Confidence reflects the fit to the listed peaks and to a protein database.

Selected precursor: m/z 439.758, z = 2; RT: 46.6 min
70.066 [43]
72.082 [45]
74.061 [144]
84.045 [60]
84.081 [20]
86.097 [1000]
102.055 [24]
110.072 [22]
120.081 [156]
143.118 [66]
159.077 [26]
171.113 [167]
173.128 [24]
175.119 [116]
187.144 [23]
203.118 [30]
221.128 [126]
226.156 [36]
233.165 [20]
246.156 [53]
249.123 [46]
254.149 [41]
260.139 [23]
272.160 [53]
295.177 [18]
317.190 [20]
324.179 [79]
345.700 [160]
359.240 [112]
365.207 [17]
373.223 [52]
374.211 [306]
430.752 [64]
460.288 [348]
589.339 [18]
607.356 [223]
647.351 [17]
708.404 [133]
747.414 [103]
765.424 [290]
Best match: LGTFTLAR
Conf.: 99%
Also possible: n/a
Chemical formula: C40H67N11O11; Share of listed intensity explained: 87%; Backbone bonds with an ion: 7 of 7; Protein: Phenylalanine--tRNA ligase beta subunit (pheT, A1B4B0); Residues: 42-49; Order not shown by the fragments: none
Fragment assignments:
  86.097 Imm-L/I
  460.288 y4
  374.211 y7-18(2+)
  765.424 y7
  607.356 y5
  171.113 b2
  345.700 y6-18(2+)
  120.081 Imm-F
  74.061 Imm-T
  708.404 y6
  221.128 int. TF-28
  175.119 y1
  359.240 y3
  747.414 y7-18
  143.118 a2
  430.752 precursor-18(2+)
  272.160 b3
  246.156 y2
  249.123 int. TF
  254.149 b3-18
  159.077 int. GT
  589.339 y5-18
  295.177 y5-18(2+)

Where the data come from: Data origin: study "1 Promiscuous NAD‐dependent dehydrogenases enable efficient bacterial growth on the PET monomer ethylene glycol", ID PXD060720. Organism(s): Paracoccus denitrificans SD1. Conditions of this sample: material: cells. Digestion enzyme: trypsin. Instrument: Orbitrap Exploris 480, HCD.